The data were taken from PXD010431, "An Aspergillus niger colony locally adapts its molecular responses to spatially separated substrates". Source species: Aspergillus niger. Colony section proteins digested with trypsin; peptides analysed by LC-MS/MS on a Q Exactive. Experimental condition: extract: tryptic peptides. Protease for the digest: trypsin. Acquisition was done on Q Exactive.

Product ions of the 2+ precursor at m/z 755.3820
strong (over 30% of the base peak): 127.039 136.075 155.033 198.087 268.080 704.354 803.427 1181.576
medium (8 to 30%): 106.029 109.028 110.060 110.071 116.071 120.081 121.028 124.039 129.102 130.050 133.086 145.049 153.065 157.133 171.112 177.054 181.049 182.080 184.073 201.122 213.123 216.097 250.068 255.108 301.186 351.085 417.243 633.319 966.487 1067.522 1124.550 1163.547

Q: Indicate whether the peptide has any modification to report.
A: No, none.

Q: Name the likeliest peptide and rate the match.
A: GSAIGGTYVASERLE, near certain

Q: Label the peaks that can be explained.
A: 130.050 -> y(1)-H2O, 136.075 -> Imm-Y, 171.112 -> internal IG, 198.087 -> b(3)-H2O, 216.097 -> b(3), 417.243 -> y(3), 633.319 -> y(5), 704.354 -> y(6), 803.427 -> y(7), 966.487 -> y(8), 1067.522 -> y(9), 1124.550 -> y(10), 1163.547 -> y(11)-H2O, 1181.576 -> y(11)

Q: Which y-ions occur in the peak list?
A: y3, y5, y6, y7, y8, y9, y10 and y11.